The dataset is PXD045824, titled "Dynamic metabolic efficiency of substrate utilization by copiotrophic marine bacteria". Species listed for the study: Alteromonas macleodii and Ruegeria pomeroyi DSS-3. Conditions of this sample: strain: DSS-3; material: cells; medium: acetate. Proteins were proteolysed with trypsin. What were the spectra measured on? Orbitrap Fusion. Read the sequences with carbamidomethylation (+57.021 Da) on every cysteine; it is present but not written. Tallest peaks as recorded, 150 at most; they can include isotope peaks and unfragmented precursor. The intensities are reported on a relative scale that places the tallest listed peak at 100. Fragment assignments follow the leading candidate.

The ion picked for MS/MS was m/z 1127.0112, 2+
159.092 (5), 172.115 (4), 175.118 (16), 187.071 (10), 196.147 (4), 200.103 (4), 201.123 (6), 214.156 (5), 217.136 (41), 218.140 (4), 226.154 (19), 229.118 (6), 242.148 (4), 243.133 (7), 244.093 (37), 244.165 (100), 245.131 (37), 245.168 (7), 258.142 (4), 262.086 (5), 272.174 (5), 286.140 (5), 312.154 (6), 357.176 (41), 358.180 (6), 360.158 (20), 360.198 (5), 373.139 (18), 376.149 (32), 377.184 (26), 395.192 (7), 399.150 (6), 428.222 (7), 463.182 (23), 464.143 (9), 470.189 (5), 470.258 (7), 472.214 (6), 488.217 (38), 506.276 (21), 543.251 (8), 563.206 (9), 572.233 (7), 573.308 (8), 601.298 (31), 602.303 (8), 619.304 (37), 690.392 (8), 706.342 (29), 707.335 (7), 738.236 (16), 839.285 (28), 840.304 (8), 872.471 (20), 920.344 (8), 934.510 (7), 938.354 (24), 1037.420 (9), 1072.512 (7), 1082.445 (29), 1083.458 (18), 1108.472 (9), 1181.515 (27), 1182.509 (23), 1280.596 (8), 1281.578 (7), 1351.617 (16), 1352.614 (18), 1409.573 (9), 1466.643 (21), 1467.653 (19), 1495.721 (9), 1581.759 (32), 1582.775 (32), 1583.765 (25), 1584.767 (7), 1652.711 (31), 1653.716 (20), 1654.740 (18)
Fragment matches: 244.165 y2, 619.304 y5, 706.342 y6, 1082.445 y9, 1181.515 y10, 1351.617 y12, 1466.643 y13, 1652.711 y14, 245.131 b2, 360.158 b3, 488.217 b4, 601.298 b5, 1072.512 b9, 226.154 y2-H2O, 217.136 a2, 573.308 a5, 187.071 internal-DA, 201.123 internal-VT, 214.156 internal-QL-CO, 229.118 internal-LD, 242.148 internal-QL, 244.093 internal-DQ, 262.086 internal-TC, 286.140 internal-DAV, 357.176 internal-LDQ, 376.149 internal-PYD, 463.182 internal-DSPY, 464.143 internal-TCDS, 470.258 internal-LDQL, 543.251 internal-DQLW, 159.092 imm. W, 218.140 a2 M+1, 245.168 y2 M+1, 358.180 internal-LDQ M+1, 602.303 b5 M+1, 1083.458 y9 M+1, 1182.509 y10 M+1, 1352.614 y12 M+1, 1467.653 y13 M+1, 1653.716 y14 M+1
Match: MLDQLWDAVVTCDSPYDPK - very high, 99%
Molecular formula: C99H149N23O33S2 | Monoisotopic mass: 2252.0130 Da | Share of listed intensity explained: 64% | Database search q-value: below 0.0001 | From protein: Aminomethyl transferase family protein (SPO0635, Q5LVR5) | Organism: Ruegeria pomeroyi | Observed mass: 2252.008 Da | Order not shown by the fragments: M1-L2, A8-V9, T11-D13, P15-D17, P18-K19